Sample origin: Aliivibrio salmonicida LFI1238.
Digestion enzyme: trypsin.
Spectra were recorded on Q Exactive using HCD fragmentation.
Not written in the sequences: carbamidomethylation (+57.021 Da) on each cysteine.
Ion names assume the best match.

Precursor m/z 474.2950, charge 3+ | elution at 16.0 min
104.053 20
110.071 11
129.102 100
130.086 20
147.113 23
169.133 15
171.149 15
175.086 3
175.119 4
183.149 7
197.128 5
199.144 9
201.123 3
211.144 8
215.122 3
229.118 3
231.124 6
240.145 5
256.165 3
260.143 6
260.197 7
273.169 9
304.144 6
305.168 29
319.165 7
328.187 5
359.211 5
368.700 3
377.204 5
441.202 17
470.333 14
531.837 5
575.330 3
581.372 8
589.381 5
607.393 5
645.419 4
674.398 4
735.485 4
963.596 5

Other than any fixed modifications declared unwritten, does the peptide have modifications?
No modifications to list.

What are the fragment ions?
147.113,y1 +K
260.197,y2 +I
470.333,y4 +PL
607.393,y5 +H
735.485,y6 +K
963.596,y8 +EV
531.837,y9++ +V
581.372,y10++ +V
645.419,y11++ +K
260.143,b2 +MK
359.211,b3 +V
129.102,y1-H2O
130.086,y1-NH3
328.187,internal-VVE
104.053,immonium M
110.071,immonium H

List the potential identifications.
MKVVEVKHPLIK
Confidence: confident, 99%